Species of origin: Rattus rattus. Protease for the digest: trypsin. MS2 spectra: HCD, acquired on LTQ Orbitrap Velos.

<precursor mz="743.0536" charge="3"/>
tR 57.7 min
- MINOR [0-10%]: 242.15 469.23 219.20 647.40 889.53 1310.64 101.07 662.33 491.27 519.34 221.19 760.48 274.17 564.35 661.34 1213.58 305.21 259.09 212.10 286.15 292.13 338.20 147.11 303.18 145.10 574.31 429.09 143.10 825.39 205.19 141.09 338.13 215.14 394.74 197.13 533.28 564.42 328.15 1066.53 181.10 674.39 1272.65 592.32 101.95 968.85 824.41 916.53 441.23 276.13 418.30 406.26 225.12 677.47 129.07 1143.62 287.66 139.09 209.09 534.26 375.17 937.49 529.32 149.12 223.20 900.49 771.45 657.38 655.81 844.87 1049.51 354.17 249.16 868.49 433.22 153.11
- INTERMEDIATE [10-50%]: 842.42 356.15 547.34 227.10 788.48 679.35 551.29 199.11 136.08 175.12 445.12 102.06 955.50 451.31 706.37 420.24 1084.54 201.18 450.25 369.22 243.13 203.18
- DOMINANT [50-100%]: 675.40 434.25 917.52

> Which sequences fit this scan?
(+304.21)-ELQLEPEELYQTFQR - 0.99

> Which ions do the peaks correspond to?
{"immonium Q": 101.07, "immonium E": 102.06, "immonium Y": 136.08, "y1": 175.12, "int EP-CO": 199.11, "int EP-H2O": 209.09, "int LE-CO": 215.14, "int LE-H2O": 225.12, "int EP": 227.10, "int LQ": 242.15, "int LE": 243.13, "int EE": 259.09, "int FQ": 276.13, "y2-NH3": 286.15, "int YQ": 292.13, "y2": 303.18, "intact tag": 305.21, "int EPE-H2O": 338.13, "int EPE": 356.15, "a1": 406.26, "y3-NH3": 433.22, "b1": 434.25, "y3": 450.25, "int LEPE": 469.23, "a2": 519.34, "b2-H2O": 529.32, "y4-H2O": 533.28, "y4-NH3": 534.26, "b2": 547.34, "y4": 551.29, "a3": 647.40, "y10++": 655.81, "b3-H2O": 657.38, "y5-H2O": 661.34, "y5-NH3": 662.33, "b3": 675.40, "y5": 679.35, "a4": 760.48, "b4-NH3": 771.45, "b4": 788.48, "y6-H2O": 824.41, "y6-NH3": 825.39, "y6": 842.42, "a5": 889.53, "b5-NH3": 900.49, "b5": 917.52, "y7-H2O": 937.49, "y7": 955.50, "y8-H2O": 1066.53, "y8": 1084.54, "b7": 1143.62, "y9": 1213.58, "b8": 1272.65, "y10": 1310.64}

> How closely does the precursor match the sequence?
Since the calculated m/z is 743.0564, the error works out to -3.8 ppm.

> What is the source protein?
Elongation factor 2 (Eef2, P05197, Rattus norvegicus), residues 166 to 180.

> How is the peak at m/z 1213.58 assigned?
The annotation at m/z 1213.58 is y9, which stands for the last 9 residues (EELYQTFQR), charge 1+.

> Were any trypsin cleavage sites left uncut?
There are none.